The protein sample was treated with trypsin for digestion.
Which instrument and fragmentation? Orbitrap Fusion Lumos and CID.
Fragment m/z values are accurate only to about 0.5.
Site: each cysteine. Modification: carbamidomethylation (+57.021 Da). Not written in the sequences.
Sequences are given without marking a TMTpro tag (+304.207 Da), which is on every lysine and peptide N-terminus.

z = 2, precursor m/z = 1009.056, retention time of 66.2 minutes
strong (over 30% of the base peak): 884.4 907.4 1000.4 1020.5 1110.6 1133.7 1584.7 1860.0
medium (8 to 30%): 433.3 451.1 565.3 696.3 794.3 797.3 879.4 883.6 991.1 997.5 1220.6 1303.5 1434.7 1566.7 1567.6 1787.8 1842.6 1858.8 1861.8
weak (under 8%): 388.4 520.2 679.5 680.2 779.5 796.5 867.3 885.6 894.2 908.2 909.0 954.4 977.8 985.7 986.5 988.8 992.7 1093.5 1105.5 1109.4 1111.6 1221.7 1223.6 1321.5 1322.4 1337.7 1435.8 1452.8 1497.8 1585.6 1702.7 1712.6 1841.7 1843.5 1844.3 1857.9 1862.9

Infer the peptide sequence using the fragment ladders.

Precursor: m/z 1009.056; charge: 2+; neutral mass: 2016.097 Da.

y ladder, read from the C-terminal end, beginning with water plus a proton (19.018):
y1 451.1: +432.1 = K(+304.21)
y2 565.3: +114.2 = N
y3 696.3: +131.0 = M
y4 797.3: +101.0 = T
y5 884.4: +87.1 = S
y6 997.5: +113.1 = L/I
y7 1110.6: +113.1 = L/I
y8 1223.6: +113.0 = L/I
y9 1337.7: +114.1 = N
y10 1497.8: +160.1 = C(+57.02)
y11 1584.7: +86.9 = S
From: last y ion; to: whole peptide (MH+); difference: 432.4 = Q with the terminal +304.21

b ladder, read from the N-terminal end, beginning with a proton (1.007):
b2 520.2: +519.2 = a gap, perhaps N + T, or Q + S, after taking off the terminal +304.21
b3 680.2: +160.0 = C(+57.02)
b4 794.3: +114.1 = N
b5 907.4: +113.1 = L/I
b6 1020.5: +113.1 = L/I
b7 1133.7: +113.2 = L/I
b8 1220.6: +86.9 = S
b10 1452.8: +232.2 = a gap, perhaps M + T
b11 1566.7: +113.9 = N
Interval from the last b ion to the full peptide (MH+ less H2O): 432.4 = K(+304.21)

Peptide matched to the spectrum: QSCNILISTMNK, computed mass 2016.099 Da. Note that the steps do not separate L from I.

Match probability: 99%
Marked peaks:
mz,ion
884.4,y5+
1133.7,b7+
907.4,b5+
1110.6,y7+
1000.4,precursor-H2O++
1020.5,b6+
1584.7,y11+
997.5,y6+
794.3,b4+
797.3,y4+
696.3,y3+
433.3,b1+ or y1-H2O+
451.1,y1+
565.3,y2+
1303.5,b9-H2O+
1220.6,b8+
1566.7,b11+
1434.7,b10-H2O+
879.4,a5+
1497.8,y10+
1337.7,y9+
867.3,y5-NH3+
1585.6,y11+ M+1
1452.8,b10+
680.2,b3+
908.2,b5+ M+1
1111.6,y7+ M+1
1223.6,y8+
1093.5,y7-NH3+
520.2,b2+
779.5,y4-H2O+
1221.7,b8+ M+1
1105.5,a7+